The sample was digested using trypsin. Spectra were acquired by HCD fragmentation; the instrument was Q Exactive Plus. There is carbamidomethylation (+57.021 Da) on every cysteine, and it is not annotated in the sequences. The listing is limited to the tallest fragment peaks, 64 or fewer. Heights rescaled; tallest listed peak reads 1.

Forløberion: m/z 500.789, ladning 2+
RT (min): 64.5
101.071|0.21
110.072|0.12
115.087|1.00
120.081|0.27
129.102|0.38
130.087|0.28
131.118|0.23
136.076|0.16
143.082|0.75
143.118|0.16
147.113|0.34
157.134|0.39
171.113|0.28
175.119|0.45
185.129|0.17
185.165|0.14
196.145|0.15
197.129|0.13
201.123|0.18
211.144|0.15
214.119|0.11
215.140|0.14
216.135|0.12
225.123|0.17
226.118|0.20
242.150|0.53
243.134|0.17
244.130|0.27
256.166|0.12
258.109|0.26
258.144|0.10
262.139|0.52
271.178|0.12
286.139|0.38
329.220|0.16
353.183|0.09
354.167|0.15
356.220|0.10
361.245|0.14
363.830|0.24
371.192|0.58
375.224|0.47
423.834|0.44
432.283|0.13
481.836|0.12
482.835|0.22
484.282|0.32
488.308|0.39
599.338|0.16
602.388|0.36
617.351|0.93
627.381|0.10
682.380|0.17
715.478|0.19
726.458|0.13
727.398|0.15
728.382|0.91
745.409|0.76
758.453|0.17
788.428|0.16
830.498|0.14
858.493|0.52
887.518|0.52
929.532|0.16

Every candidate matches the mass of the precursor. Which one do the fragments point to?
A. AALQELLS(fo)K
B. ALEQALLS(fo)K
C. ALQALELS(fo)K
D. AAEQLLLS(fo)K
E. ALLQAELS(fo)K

A, that is, AALQELLS(fo)K. b and y ions with a match: 10 for A, 6 for B, 6 for C, 7 for D and 5 for E.

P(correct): 90%
Peak assignments: 115.087 -> a2+, 617.351 -> y5+, 728.382 -> y6-NH3+, 745.409 -> y6+, 143.082 -> b2+, 371.192 -> internal LQE, 242.150 -> internal LQ, 262.139 -> y2+, 858.493 -> y7+, 375.224 -> y3+, 488.308 -> y4+, 157.134 -> internal AL-CO, 129.102 -> y1-H2O+, 147.113 -> y1+, 130.087 -> y1-NH3+, 244.130 -> y2-H2O+, 258.109 -> internal QE, 101.071 -> immonium Q, 225.123 -> internal EL-H2O, 243.134 -> internal EL, 185.129 -> internal AL, 929.532 -> y8+, 599.338 -> y5-H2O+, 727.398 -> y6-H2O+, 215.140 -> internal EL-CO, 256.166 -> b3+, 356.220 -> internal ELL, 353.183 -> internal LQE-H2O